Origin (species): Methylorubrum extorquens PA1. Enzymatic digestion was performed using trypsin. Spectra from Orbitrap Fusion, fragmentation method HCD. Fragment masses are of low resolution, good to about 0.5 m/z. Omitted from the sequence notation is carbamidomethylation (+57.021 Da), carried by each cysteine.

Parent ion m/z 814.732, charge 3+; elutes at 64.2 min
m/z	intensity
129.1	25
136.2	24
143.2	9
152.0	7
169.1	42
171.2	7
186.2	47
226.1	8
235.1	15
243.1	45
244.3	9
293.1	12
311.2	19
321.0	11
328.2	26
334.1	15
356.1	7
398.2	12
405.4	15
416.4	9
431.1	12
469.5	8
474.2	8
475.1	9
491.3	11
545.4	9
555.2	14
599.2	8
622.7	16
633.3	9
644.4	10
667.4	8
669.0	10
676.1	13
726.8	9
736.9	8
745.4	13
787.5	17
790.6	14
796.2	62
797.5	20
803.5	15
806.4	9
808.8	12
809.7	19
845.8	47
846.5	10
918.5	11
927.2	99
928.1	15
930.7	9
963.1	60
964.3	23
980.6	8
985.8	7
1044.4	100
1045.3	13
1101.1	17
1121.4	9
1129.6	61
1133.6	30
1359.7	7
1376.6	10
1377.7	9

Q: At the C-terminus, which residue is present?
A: K, lysine.

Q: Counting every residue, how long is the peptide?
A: The peptide is 22 residues long.

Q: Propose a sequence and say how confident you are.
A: GQGIYAYVTLNEGEEGTDELRK
Assignment confidence: 0.99
Runners-up: nothing close

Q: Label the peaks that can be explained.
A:
- y2++, 152.0
- y3+, 416.4
- y4+, 545.4
- y8++, 474.2
- y10+, 1133.6
- y12+, 1376.6
- y13++, 745.4
- y14++, 796.2
- y15++, 845.8
- y16++, 927.2
- y18++, 1044.4
- b2+, 186.2
- b3+, 243.1
- b4+, 356.1
- y1-H2O+, 129.1
- y12-NH3+, 1359.7
- b2-NH3+, 169.1
- b3-NH3+, 226.1
- a4+, 328.2
- a5+ or y13-H2O+++, 491.3
- precursor-H2O+++, 808.8
- imm. Y, 136.2
- y12+ 13C, 1377.7